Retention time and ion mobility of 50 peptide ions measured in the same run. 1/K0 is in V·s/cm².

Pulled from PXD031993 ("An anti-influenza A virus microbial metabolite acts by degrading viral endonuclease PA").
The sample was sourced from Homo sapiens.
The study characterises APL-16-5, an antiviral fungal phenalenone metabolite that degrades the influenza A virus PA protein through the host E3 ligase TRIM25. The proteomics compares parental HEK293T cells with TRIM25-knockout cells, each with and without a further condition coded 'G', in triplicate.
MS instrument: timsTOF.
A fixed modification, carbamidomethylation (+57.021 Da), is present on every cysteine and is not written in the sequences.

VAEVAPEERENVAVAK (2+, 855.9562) RT 20.1 min; 1/K0 = 1.104
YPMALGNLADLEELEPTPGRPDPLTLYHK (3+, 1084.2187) RT 80.8 min; 1/K0 = 1.167
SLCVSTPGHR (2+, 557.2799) RT 13.1 min; 1/K0 = 0.897
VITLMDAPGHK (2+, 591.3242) RT 31.2 min; 1/K0 = 0.936
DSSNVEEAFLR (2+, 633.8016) RT 47.8 min; 1/K0 = 0.919
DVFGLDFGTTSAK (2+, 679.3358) RT 68.5 min; 1/K0 = 0.997
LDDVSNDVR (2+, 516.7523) RT 14.6 min; 1/K0 = 0.860
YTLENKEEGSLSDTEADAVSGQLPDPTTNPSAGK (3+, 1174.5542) RT 48.6 min; 1/K0 = 1.114
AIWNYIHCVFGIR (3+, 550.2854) RT 80.3 min; 1/K0 = 0.822
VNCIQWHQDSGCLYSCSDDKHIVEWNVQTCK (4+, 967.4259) RT 48.9 min; 1/K0 = 1.078
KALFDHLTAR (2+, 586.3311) RT 24.2 min; 1/K0 = 0.915
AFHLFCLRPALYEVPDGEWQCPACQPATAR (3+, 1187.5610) RT 74.0 min; 1/K0 = 1.128
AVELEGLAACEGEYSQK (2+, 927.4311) RT 46.7 min; 1/K0 = 1.118
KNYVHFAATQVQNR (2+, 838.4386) RT 19.2 min; 1/K0 = 1.083
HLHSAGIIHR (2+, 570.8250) RT 7.4 min; 1/K0 = 0.937
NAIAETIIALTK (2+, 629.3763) RT 77.9 min; 1/K0 = 0.976
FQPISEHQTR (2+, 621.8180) RT 13.0 min; 1/K0 = 0.933
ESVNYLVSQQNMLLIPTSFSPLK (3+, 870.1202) RT 86.9 min; 1/K0 = 0.982
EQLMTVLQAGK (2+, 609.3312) RT 46.6 min; 1/K0 = 0.940
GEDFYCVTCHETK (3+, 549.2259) RT 25.5 min; 1/K0 = 0.830
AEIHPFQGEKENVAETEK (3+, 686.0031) RT 19.9 min; 1/K0 = 0.936
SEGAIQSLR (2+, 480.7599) RT 18.8 min; 1/K0 = 0.832
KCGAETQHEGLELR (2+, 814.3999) RT 12.4 min; 1/K0 = 1.048
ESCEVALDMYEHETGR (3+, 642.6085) RT 41.7 min; 1/K0 = 0.914
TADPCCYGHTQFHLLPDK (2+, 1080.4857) RT 41.1 min; 1/K0 = 1.239
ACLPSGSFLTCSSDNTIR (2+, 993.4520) RT 53.4 min; 1/K0 = 1.169
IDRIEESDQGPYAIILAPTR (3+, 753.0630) RT 61.0 min; 1/K0 = 0.904
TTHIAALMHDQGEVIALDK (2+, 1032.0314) RT 46.2 min; 1/K0 = 1.272
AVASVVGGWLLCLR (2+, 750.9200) RT 84.4 min; 1/K0 = 1.027
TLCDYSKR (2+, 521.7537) RT 8.6 min; 1/K0 = 0.880
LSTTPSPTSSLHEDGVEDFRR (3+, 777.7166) RT 33.8 min; 1/K0 = 0.945
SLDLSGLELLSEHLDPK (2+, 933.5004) RT 81.4 min; 1/K0 = 1.233
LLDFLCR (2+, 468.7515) RT 61.4 min; 1/K0 = 0.815
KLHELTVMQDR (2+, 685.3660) RT 18.9 min; 1/K0 = 0.989
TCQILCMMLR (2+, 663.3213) RT 68.6 min; 1/K0 = 0.952
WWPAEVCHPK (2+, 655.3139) RT 38.9 min; 1/K0 = 0.976
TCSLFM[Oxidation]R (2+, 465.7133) RT 26.2 min; 1/K0 = 0.819
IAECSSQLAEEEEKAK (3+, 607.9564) RT 18.8 min; 1/K0 = 0.887
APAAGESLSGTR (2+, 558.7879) RT 11.6 min; 1/K0 = 0.880
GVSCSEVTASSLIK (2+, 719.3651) RT 39.4 min; 1/K0 = 1.001
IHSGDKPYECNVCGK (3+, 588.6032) RT 8.7 min; 1/K0 = 0.857
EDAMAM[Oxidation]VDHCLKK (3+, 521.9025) RT 22.3 min; 1/K0 = 0.786
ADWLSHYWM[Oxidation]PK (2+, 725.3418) RT 56.4 min; 1/K0 = 1.041
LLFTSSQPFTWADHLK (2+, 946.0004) RT 73.4 min; 1/K0 = 1.193
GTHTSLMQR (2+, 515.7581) RT 8.6 min; 1/K0 = 0.865
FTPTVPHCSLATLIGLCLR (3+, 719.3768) RT 80.1 min; 1/K0 = 0.937
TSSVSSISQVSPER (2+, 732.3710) RT 25.0 min; 1/K0 = 0.987
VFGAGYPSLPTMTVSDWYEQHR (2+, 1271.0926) RT 76.1 min; 1/K0 = 1.314
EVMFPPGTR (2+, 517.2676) RT 35.5 min; 1/K0 = 0.838
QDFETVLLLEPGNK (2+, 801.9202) RT 70.2 min; 1/K0 = 1.069